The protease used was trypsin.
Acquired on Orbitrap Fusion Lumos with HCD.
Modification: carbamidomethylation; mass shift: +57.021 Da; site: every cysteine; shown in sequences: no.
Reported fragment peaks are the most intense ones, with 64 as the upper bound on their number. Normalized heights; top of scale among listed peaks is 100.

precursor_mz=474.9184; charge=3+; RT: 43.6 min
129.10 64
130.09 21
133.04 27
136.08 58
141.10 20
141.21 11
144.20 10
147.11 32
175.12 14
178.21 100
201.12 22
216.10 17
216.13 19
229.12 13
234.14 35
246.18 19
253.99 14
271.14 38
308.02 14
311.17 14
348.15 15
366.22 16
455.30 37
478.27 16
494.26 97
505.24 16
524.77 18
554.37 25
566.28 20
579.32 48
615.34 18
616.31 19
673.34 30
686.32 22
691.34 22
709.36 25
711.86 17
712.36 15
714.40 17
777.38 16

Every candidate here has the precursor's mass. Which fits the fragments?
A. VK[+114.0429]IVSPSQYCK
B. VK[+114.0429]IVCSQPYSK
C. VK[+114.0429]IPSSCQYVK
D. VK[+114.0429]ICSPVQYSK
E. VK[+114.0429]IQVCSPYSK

B, peptide VK[+114.0429]IVCSQPYSK. Match counts for b and y ions: 3 for A, 7 for B, 3 for C, 4 for D and 4 for E.

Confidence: near certain, 99%
Peak identities: 129.10 -> y1-H2O, 130.09 -> y1-NH3, 133.04 -> Imm-C(cam), 136.08 -> Imm-Y, 147.11 -> y1, 216.13 -> y2-H2O, 234.14 -> y2, 455.30 -> b3, 494.26 -> y4, 554.37 -> b4, 691.34 -> y6-H2O, 709.36 -> y6, 714.40 -> b5